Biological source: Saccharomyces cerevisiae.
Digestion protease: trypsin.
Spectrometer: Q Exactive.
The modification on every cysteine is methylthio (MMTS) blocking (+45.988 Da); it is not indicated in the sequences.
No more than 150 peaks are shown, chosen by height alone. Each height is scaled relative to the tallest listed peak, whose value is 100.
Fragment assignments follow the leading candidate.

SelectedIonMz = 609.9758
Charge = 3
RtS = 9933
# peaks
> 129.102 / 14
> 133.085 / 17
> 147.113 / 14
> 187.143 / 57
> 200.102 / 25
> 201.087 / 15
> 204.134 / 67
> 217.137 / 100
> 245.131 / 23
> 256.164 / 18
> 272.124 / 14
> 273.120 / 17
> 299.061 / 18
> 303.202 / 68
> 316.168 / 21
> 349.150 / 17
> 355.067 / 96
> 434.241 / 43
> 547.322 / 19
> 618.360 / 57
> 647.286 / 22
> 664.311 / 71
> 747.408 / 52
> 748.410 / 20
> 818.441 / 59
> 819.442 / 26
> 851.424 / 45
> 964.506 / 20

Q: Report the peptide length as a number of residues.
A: It contains 17 residues.

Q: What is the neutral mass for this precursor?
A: It is 1826.906 Da, since (m/z − 1.00728) × 3 gives that value.

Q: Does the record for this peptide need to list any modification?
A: None to report.

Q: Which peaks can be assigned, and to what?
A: 147.113 -> y1, 204.134 -> y2, 303.202 -> y3, 434.241 -> y4, 547.322 -> y5, 618.360 -> y6, 747.408 -> y7, 818.441 -> y8, 245.131 -> b2, 316.168 -> b3, 664.311 -> b6, 129.102 -> y1-H2O, 647.286 -> b6-NH3, 217.137 -> a2, 200.102 -> int(AQ), 201.087 -> int(AE), 272.124 -> int(AEA), 273.120 -> int(ASN), 349.150 -> int(SNF), 748.410 -> y7 13C, 819.442 -> y8 13C

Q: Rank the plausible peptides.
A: MLASNFFAQAEALMVGK
Estimated probability: 0.99
Alternatives: n/a

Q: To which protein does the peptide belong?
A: Glucose-6-phosphate isomerase (PGI1, P12709), residues 433 to 449.

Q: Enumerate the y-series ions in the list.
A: y1, y2, y3, y4, y5, y6, y7 and y8.

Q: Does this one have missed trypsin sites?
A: No.